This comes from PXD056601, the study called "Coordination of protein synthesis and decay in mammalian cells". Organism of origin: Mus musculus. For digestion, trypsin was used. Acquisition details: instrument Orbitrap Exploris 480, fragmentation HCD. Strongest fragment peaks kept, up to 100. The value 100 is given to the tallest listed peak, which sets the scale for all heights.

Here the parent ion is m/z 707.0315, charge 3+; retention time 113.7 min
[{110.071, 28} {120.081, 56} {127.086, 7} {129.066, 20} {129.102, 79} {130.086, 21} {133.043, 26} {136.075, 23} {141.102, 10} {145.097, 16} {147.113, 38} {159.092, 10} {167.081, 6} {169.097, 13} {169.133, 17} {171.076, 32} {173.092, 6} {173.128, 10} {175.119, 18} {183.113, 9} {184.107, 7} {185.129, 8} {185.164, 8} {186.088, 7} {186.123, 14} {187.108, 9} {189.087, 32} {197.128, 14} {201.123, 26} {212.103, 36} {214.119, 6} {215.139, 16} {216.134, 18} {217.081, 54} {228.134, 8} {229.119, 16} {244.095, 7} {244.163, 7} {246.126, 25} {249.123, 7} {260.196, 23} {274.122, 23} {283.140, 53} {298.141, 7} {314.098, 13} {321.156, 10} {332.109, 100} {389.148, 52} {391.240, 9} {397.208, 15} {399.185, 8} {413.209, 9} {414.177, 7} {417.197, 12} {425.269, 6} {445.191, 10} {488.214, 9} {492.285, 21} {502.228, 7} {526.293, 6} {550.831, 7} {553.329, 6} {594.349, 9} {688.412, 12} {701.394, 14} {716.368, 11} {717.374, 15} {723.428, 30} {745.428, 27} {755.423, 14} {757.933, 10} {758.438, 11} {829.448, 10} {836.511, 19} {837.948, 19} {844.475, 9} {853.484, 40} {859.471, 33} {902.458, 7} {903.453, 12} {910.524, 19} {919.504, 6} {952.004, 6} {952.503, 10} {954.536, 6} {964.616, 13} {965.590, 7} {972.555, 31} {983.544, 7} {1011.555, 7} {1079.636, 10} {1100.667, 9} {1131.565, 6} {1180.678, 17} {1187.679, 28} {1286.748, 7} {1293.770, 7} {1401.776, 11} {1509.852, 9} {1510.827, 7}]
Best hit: TDDLC[Carbamidomethyl]LDVSKLNGPVTMLK, probability 99%
Modifications: carbamidomethylation on C5
Chemical formula: C90H155N23O31S2
Theoretical neutral mass: 2118.0701 Da
Precursor mass error: +1.2 ppm
Bond coverage: 16 of 18
Protein match: Polypeptide N-acetylgalactosaminyltransferase 1 (Galnt1, O08912)
Protein positions: 478-496
Precursor neutral mass: 2118.073 Da
Stretches of unproven order: T1-D2, P14-V15
Peak identities:
129.102 y1-H2O
130.086 y1-NH3
133.043 C(cam) immonium
147.113 y1
189.087 a2
217.081 b2
260.196 y2
314.098 b3-H2O
332.109 b3
389.148 int(DLC[Carbamidomethyl])
391.240 y3
417.197 a4
445.191 b4
488.214 int(C[Carbamidomethyl]LDV)
492.285 y4
550.831 y10 2+
594.349 y11 2+
688.412 y6
701.394 y13 2+
745.428 y7
757.933 y14 2+
758.438 y14 2+ isotope
837.948 y15 2+
859.471 y8
952.004 y17 2+
952.503 y17 2+ isotope
954.536 y9-H2O
972.555 y9
1187.679 y11
1286.748 y12
1401.776 y13